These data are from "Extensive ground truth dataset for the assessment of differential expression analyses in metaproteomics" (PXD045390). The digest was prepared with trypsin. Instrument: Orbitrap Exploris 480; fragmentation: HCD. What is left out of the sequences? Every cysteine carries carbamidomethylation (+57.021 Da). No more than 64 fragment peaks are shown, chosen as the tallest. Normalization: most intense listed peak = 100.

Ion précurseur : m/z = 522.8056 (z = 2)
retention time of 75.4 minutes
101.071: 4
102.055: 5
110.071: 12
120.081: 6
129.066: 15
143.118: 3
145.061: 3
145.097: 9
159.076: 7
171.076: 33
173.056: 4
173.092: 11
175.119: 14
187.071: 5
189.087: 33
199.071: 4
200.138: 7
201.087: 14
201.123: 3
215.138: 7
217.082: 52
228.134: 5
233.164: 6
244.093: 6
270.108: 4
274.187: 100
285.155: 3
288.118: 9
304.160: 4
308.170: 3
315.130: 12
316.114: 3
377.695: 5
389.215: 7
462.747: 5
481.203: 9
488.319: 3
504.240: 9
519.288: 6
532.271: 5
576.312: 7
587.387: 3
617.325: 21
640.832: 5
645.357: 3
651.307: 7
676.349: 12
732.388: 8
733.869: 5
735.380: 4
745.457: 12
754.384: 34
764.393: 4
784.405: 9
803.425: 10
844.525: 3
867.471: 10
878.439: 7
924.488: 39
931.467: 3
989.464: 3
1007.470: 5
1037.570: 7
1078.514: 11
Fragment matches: 175.119 = y1, 488.319 = y4, 587.387 = y5, 745.457 = y7, 844.525 = y8, 201.087 = b2, 102.055 = a1, 173.092 = a2
Assignment: EAVGTVISLR
Confidence: 90%
Competing matches: none
Modified residues: none | Error: -0.8 ppm | Share of listed intensity explained: 9% | Backbone bonds with an ion: 5 of 9 | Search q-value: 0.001 | Neutral mass: 1043.597 Da | Residues whose order the peaks leave open: E1-A2, G4-T5, I7-L9
Apparently also in the isolation window: TDAENLGLHIDDVR (3+), giving 217.082 = b2, 274.187 = y2, 288.118 = b3, 389.215 = y3, 504.240 = y4, 617.325 = y5, 754.384 = y6, 867.471 = y7, 924.488 = y8, 1037.570 = y9